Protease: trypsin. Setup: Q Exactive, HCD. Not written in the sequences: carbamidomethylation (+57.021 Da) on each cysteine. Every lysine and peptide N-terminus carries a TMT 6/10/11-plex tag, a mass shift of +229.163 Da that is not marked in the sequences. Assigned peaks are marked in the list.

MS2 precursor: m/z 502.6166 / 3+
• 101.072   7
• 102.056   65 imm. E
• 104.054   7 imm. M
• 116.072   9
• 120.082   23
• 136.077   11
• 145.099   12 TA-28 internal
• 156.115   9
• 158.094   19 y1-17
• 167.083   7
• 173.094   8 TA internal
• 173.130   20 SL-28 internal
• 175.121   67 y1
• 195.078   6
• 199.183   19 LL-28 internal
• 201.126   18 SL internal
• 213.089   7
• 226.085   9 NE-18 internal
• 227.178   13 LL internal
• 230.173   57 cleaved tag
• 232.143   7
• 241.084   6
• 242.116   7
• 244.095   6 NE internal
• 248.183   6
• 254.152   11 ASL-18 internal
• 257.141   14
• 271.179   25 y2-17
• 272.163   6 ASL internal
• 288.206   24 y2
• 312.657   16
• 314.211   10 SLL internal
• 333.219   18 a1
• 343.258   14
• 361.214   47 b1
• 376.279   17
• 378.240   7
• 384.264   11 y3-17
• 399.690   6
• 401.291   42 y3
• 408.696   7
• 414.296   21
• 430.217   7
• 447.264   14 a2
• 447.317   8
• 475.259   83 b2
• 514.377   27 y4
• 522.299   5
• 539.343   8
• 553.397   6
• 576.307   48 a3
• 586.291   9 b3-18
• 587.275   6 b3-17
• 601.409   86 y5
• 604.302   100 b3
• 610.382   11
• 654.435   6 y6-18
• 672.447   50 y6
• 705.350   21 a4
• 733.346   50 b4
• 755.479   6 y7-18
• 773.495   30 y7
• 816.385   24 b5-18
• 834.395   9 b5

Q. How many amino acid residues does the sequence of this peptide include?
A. Its length is 11 residues.

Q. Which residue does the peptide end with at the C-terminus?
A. Arginine, symbol R.

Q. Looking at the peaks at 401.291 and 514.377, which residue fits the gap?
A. Here the gap is 113.086, a match for leucine or isoleucine (L/I) with its residue mass of 113.084.

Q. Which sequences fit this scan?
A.
1. MNEETASLLLR (firm, 99%)

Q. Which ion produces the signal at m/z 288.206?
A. The m/z 288.206 peak is y2, meaning the last 2 residues (LR), charge 1+.

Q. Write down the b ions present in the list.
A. b1, b2, b3, b4 and b5.

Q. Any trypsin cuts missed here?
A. Zero.